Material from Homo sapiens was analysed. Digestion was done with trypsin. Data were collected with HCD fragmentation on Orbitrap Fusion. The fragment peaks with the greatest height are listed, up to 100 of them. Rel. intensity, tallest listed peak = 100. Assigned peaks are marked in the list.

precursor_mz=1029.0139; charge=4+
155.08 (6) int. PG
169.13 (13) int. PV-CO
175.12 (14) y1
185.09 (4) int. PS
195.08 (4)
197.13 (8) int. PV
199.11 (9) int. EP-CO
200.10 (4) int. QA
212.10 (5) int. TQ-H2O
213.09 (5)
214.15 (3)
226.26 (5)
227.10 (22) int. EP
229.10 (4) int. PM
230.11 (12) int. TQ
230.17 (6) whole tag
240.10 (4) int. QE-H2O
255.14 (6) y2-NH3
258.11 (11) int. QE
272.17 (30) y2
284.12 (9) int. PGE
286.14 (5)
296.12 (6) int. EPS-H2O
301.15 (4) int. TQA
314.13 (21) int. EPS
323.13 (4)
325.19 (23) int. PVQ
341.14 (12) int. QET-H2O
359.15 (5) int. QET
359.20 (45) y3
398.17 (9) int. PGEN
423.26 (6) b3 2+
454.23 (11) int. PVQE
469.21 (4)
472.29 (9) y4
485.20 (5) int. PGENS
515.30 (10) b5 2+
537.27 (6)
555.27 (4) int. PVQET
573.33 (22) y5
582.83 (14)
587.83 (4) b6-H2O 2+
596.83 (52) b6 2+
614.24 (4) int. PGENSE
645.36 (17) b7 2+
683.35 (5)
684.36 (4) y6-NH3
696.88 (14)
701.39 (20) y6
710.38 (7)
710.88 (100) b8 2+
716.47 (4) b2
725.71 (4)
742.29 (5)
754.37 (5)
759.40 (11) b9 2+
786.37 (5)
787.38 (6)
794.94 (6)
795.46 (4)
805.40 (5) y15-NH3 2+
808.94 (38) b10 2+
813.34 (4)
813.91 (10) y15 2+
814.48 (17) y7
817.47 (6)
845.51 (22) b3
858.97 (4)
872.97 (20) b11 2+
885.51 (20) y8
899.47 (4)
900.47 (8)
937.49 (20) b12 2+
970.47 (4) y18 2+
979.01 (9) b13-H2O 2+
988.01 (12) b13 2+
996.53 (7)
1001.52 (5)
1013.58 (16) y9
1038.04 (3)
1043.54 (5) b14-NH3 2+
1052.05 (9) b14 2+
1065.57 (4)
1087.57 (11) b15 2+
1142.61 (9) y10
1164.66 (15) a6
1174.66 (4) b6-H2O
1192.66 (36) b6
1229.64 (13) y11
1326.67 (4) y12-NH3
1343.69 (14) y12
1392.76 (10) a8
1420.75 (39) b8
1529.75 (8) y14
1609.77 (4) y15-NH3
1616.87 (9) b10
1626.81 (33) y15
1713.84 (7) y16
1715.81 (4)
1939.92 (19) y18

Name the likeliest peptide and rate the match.
(tmt)-EK(tmt)EPSYPMPVQETQAPESPGENSEQALQTLSPR 0.95; else (tmt)-K(tmt)EEPSYPMPVQETQAPESPGENSEQALQTLSPR 0.05
The peaks leave doubt about the order of one residue pair.

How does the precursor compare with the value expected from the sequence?
Theory gives m/z 1029.0176; the error is then -3.6 ppm.

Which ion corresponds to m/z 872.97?
The identity of the m/z 872.97 peak is b11 2+: the first 11 residues (EKEPSYPMPVQ), charge 2+.

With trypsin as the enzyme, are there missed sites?
Number missed: 1, directly after K2.